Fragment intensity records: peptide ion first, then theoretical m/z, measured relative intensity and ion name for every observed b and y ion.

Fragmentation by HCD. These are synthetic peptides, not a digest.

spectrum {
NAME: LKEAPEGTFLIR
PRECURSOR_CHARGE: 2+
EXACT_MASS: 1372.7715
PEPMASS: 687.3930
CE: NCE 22
m/z	Intensity	Annotation
175.12	8	y1
242.19	58	b2
288.20	2	y2
371.23	26	b3
401.29	1	y3
442.27	57	b4
466.76	4	y8^2
502.28	3	y9^2
539.32	1	b5
548.36	2	y4
566.80	2	y10^2
630.85	28	y11^2
649.40	1	y5
668.36	5	b6
706.42	9	y6
725.38	1	b7
835.47	3	y7
932.52	100	y8
1003.56	35	y9
1086.58	1	b10
1132.60	67	y10
1199.67	4	b11
}

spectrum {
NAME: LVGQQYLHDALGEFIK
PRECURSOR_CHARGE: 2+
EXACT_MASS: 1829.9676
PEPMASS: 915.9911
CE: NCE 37
m/z	Intensity	Annotation
147.11	100	y1
213.16	99	b2
260.20	64	y2
270.18	19	b3
398.24	22	b4
407.27	46	y3
470.26	1	b8^2
515.27	14	y9^2
526.30	10	b5
527.77	3	b9^2
536.31	12	y4
563.29	8	b10^2
571.81	2	y10^2
593.33	50	y5
648.34	2	b12^2
689.36	11	b6
706.41	23	y6
717.37	2	y12^2
777.45	38	y7
781.40	3	y13^2
802.45	6	b7
809.91	4	y14^2
859.45	4	y15^2
892.48	37	y8
939.50	11	b8
1029.54	52	y9
1054.53	17	b9
1125.57	20	b10
1142.62	23	y10
1238.65	8	b11
1295.67	7	b12
1305.68	16	y11
1424.72	15	b13
1433.74	4	y12
1571.79	3	b14
1618.82	6	y14
}

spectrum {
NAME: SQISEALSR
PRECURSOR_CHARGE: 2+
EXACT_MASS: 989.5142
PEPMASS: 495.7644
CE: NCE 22
m/z	Intensity	Annotation
175.12	2	y1
216.10	100	b2
262.15	6	y2
329.18	23	b3
375.24	5	y3
388.22	4	y7^2
416.21	4	b4
446.27	10	y4
452.25	3	y8^2
545.26	1	b5
575.31	11	y5
616.29	2	b6
662.35	76	y6
729.38	1	b7
775.43	84	y7
}